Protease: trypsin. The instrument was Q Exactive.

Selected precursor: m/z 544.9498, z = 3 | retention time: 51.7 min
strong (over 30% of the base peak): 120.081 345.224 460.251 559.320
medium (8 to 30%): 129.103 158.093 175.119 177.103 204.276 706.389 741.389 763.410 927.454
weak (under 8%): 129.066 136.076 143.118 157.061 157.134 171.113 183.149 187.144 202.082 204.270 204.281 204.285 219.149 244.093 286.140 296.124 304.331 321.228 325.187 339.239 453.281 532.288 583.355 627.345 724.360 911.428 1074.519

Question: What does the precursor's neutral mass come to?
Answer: Evaluating 3 × (m/z − 1.00728) gives 1631.828 Da.

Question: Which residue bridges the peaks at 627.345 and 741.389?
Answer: The spacing comes out at 114.044. That corresponds to asparagine (N), residue mass 114.043.

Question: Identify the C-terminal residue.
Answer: R (arginine).

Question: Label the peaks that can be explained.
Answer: Imm-F 120.081, internal GL-28 143.118, y(1)-17 158.093, internal GL 171.113, y(1) 175.119, internal NS 202.082, internal NE 244.093, internal DGL 286.140, b(3)-18 321.228, internal PIN 325.187, b(3) 339.239, y(3) 345.224, b(4) 453.281, y(4) 460.251, y(5) 559.320, b(6) 627.345, y(6) 706.389, b(7)-17 724.360, b(7) 741.389, y(7) 763.410, b(9) 927.454, b(10) 1074.519

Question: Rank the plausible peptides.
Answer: KPINSSNEGFVDGLR
Match confidence: very strong, 99%

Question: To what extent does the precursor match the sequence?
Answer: The theoretical value, m/z 544.9495, yields a relative error of +0.5 ppm.

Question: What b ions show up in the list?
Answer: b3, b4, b6, b7, b9 and b10.